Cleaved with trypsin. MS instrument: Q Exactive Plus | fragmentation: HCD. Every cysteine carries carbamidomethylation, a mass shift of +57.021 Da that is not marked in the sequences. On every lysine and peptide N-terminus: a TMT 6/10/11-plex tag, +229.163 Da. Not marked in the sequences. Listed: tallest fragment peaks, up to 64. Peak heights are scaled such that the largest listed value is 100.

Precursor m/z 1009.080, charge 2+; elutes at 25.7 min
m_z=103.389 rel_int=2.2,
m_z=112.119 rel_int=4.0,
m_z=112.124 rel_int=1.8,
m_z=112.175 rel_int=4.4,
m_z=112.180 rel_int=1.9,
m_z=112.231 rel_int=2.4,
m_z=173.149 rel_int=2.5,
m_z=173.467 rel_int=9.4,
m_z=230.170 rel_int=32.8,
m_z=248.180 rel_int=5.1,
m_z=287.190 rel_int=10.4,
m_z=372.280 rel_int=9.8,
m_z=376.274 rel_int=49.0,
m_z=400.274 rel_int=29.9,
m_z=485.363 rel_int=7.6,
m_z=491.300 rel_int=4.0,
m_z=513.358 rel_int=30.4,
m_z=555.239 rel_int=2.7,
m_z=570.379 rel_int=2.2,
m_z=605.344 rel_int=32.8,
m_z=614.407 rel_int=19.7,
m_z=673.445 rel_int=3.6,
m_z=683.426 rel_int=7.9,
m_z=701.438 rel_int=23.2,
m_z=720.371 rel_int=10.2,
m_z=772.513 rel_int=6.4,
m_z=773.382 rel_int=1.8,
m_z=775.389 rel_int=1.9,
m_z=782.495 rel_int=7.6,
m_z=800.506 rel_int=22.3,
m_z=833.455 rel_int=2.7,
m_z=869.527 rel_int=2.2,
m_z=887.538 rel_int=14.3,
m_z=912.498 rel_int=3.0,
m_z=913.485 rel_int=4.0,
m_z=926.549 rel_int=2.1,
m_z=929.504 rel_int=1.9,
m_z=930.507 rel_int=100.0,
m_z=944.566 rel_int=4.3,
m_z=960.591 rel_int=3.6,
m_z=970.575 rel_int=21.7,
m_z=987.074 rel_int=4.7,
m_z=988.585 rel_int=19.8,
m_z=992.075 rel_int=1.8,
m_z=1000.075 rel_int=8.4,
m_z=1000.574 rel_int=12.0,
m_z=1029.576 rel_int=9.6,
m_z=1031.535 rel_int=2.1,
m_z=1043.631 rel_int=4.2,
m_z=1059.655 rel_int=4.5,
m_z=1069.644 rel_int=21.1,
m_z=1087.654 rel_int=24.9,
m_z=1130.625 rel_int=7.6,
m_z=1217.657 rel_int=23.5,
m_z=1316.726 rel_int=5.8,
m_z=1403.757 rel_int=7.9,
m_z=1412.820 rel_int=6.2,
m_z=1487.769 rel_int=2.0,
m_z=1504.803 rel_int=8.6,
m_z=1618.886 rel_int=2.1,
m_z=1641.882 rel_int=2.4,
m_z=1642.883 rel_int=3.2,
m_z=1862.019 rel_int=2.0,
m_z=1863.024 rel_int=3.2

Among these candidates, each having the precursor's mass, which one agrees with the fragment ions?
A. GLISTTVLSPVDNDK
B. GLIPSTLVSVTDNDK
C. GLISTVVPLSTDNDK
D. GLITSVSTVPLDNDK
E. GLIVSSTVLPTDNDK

Final answer: D, GLITSVSTVPLDNDK. Tally of matched b and y ions: 12 for A, 10 for B, 14 for C, 23 for D and 12 for E.

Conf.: 99%
Assignments:
230.170  intact tag
287.190  b1
372.280  a2
376.274  y1
400.274  b2
485.363  a3
491.300  y2
513.358  b3
555.239  internal PLDND
605.344  y3
614.407  b4
673.445  a5
683.426  b5-H2O
701.438  b5
720.371  y4
772.513  a6
782.495  b6-H2O
800.506  b6
833.455  y5
869.527  b7-H2O
887.538  b7
912.498  y6-H2O
913.485  y6-NH3
930.507  y6
960.591  a8
970.575  b8-H2O
988.585  b8
1000.075  prec-H2O(2+)
1000.574  prec-NH3(2+)
1029.576  y7
1059.655  a9
1069.644  b9-H2O
1087.654  b9
1130.625  y8
1217.657  y9
1316.726  y10
1403.757  y11
1412.820  b12
1487.769  y12-NH3
1504.803  y12
1641.882  b14
1642.883  b14 isotope